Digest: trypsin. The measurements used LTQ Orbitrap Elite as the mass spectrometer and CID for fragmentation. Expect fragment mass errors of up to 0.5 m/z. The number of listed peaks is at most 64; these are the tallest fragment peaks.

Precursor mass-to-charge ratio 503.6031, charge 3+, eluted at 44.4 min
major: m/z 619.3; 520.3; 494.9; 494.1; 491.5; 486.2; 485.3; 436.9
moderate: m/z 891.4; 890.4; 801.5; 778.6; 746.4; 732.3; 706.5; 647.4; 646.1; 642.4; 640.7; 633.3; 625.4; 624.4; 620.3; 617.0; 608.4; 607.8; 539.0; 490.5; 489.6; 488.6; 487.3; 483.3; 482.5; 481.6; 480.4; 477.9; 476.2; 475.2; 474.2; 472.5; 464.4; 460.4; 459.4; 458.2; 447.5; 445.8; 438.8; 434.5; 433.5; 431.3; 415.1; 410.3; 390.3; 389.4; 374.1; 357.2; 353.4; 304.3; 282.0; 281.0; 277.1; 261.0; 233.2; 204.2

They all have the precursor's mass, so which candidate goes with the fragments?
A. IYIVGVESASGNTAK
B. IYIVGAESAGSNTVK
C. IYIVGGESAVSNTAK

C = IYIVGGESAVSNTAK.

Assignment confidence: 99%
Matched peaks: [(486.2, "b10-H2O++"), (619.3, "y6"), (520.3, "y5"), (436.9, "b9-H2O++"), (890.4, "b9"), (445.8, "b9++"), (277.1, "b2"), (617.0, "y13++"), (732.3, "b7"), (891.4, "b9 isotope"), (539.0, "b11++"), (389.4, "y8++"), (620.3, "y6 isotope"), (410.3, "b8++")]